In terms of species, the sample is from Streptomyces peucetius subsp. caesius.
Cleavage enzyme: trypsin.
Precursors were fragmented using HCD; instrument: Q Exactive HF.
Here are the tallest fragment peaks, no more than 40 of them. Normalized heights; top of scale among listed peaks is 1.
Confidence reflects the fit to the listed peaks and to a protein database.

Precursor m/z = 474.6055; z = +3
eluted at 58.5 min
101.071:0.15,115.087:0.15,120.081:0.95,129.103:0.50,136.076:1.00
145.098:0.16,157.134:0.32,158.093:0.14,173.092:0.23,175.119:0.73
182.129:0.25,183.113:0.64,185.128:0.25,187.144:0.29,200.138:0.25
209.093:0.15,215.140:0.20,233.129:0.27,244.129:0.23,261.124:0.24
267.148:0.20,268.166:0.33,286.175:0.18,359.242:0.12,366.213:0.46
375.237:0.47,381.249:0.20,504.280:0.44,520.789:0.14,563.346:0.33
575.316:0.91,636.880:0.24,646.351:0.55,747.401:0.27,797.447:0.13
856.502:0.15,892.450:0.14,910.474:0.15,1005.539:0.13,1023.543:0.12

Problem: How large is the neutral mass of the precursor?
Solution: (m/z − 1.00728) × 3 = 1420.795 Da.

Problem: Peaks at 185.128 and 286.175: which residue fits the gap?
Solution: Measured gap 101.047 versus residue mass 101.048: a match to threonine (T).

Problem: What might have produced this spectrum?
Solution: LATILYTAAESLR
Conf.: very high, 99%

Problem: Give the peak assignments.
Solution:
136.08 → imm(Y)
145.10 → int(AT-CO)
157.13 → a2
158.09 → y1-NH3
173.09 → int(AT)
175.12 → y1
185.13 → b2
187.14 → int(TI-CO)
215.14 → int(TI)
244.13 → y4-NH3++
268.17 → b3-H2O
286.18 → b3
375.24 → y3
381.25 → b4-H2O
504.28 → y4
575.32 → y5
646.35 → y6
747.40 → y7
892.45 → y8-H2O
910.47 → y8
1005.54 → y9-H2O
1023.54 → y9